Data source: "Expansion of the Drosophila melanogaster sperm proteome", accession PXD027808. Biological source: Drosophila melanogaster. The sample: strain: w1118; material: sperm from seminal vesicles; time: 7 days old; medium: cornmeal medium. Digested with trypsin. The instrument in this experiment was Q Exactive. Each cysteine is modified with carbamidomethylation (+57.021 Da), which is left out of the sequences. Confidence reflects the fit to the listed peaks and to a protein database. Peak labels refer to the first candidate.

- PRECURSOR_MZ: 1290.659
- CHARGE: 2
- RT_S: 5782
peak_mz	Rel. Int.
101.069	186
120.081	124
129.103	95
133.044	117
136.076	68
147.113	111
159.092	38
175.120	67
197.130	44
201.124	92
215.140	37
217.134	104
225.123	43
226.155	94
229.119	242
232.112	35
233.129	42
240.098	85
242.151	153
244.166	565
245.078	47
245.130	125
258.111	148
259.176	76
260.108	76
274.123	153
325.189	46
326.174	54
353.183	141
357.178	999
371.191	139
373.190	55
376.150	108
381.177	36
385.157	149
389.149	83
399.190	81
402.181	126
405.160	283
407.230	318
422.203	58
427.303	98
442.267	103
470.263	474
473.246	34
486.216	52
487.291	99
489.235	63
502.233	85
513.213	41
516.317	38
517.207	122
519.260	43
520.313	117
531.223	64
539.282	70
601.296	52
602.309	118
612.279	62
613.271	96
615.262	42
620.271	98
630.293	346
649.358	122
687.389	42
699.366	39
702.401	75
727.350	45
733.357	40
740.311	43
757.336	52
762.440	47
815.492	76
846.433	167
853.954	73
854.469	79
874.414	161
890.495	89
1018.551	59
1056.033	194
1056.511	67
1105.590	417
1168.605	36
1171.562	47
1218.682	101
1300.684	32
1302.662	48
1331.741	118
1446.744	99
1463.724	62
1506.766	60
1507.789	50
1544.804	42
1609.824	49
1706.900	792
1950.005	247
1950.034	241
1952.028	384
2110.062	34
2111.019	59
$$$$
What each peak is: y1 = 147.113; y2 = 244.166; y3 = 407.230; y4 = 520.313; y5 = 649.358; y6 = 762.440; y7 = 890.495; y8 = 1018.551; y9 = 1105.590; y10 = 1218.682; y14 = 1706.900; y14 2+ = 853.954; y17 2+ = 1056.033; b2 = 229.119; b3 = 357.178; b4 = 470.263; b5 = 630.293; b6 = 727.350; b7 = 874.414; y1-H2O = 129.103; y2-H2O = 226.155; b5-H2O = 612.279; b5-NH3 = 613.271; a2 = 201.124; a4 = 442.267; internal PF-CO = 217.134; internal EQ-H2O = 240.098; internal QL = 242.151; internal PF = 245.130; internal EQ = 258.111; internal LC = 274.123; internal EQL-H2O = 353.183; internal EQL = 371.191; internal PYD = 376.150; internal QLC = 402.181; internal CPF = 405.160; internal PYDL = 489.235; internal EQLC = 531.223; internal PFPYD = 620.271; internal PFPYDL = 733.357; imm. F = 120.081; imm. C(cam) = 133.044; imm. Y = 136.076
Candidate: VEQLCPFPYDLISQQLELYPK (99%)
Theoretical neutral mass: 2579.2982 Da; Share of listed intensity explained: 64%; Bond coverage: 16 of 20; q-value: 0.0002; Neutral mass: 2579.303 Da; Order not shown by the fragments: V1-E2, P8-L11